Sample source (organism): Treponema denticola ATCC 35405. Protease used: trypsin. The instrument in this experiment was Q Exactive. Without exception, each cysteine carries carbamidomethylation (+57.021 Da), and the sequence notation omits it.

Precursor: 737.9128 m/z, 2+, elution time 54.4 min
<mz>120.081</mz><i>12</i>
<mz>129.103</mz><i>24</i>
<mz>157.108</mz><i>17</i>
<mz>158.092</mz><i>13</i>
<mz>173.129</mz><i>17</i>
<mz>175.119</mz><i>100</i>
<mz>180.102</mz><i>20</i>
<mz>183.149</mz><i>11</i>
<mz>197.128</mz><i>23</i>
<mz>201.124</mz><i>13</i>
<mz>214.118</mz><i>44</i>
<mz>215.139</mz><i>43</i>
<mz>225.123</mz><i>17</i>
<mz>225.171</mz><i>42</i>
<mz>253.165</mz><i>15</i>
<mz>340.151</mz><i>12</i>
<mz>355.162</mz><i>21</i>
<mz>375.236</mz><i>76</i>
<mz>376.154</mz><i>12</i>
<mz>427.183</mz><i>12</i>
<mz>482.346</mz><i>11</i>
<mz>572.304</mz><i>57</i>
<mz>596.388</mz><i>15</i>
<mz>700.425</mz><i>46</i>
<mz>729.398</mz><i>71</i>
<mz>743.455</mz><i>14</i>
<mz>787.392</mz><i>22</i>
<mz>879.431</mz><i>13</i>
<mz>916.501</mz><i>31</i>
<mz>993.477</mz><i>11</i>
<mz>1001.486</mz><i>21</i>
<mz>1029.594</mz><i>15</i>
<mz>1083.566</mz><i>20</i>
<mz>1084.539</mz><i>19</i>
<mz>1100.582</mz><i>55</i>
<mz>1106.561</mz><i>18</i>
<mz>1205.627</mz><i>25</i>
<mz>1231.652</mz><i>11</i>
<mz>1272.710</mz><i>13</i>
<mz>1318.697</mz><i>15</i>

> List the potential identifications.
RIVLNFNQDTVR
Confidence in the match: very strong
Next best: nothing close

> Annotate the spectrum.
120.081 -> immonium F, 157.108 -> y1-H2O, 158.092 -> y1-NH3, 173.129 -> int. TV-CO, 175.119 -> y1, 201.124 -> int. TV, 253.165 -> b2-NH3, 375.236 -> y3, 482.346 -> b4, 596.388 -> b5, 729.398 -> parent-NH3++, 743.455 -> b6, 879.431 -> y7, 993.477 -> y8, 1083.566 -> b9-NH3, 1100.582 -> b9, 1106.561 -> y9, 1205.627 -> y10, 1318.697 -> y11
Another precursor seems to contribute: GGVIM[+15.9949]DVTNPEQAK/2 at m/z 737.87, with 214.118 -> b3, 572.304 -> y5, 787.392 -> y7, 1001.486 -> y9